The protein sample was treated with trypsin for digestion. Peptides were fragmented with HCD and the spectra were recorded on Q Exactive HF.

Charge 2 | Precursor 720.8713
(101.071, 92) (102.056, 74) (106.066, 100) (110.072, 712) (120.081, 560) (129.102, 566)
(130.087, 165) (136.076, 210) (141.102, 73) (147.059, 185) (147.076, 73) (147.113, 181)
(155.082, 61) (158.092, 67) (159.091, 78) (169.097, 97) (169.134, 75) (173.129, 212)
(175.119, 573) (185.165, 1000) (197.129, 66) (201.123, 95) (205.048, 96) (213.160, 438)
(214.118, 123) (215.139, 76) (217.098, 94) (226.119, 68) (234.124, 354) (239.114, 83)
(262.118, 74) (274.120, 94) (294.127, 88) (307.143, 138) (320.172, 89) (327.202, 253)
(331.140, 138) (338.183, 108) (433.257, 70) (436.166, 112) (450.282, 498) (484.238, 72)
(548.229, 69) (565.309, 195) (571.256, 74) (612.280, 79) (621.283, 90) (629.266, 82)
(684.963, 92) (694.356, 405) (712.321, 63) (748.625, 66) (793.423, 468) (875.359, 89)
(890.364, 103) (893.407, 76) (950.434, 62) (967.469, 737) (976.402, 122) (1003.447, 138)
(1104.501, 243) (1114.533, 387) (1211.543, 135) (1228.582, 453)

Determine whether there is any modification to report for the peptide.
The answer is yes: propionamide on C5.

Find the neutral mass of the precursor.
Result 1439.728 Da; calc: (m/z − 1.00728) × 2.

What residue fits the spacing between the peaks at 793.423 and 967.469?
The peaks are 174.046 apart, matching cysteine (C) with propionamide with residue mass 174.046.

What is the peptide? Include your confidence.
LVNFC[+71.0371]VEDFKR (prob. 90%)

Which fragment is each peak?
{"a2": 185.165, "y7": 967.469, "y1": 175.119, "immonium F": 120.081, "y3": 450.282, "y6": 793.423, "y9": 1228.582, "b2": 213.160, "y5": 694.356, "y8": 1114.533, "int(NF-CO)": 234.124, "b3": 327.202, "y4": 565.309, "y9-NH3": 1211.543, "int(VN)": 214.118, "int(NFC[+71.0371])": 436.166, "immonium E": 102.056, "int(NF)": 262.118, "y7++": 484.238, "y3-NH3": 433.257, "y1-NH3": 158.092, "y7-NH3": 950.434}

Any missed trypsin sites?
1 skipped, after K10.

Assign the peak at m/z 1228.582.
The peak at m/z 1228.582 is assigned to y9, which represents the last 9 residues (NFCVEDFKR), charge 1+.

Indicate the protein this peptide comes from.
Heat shock 70 kDa protein (P11144), residues 249 to 259.

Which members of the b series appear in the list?
b2 and b3.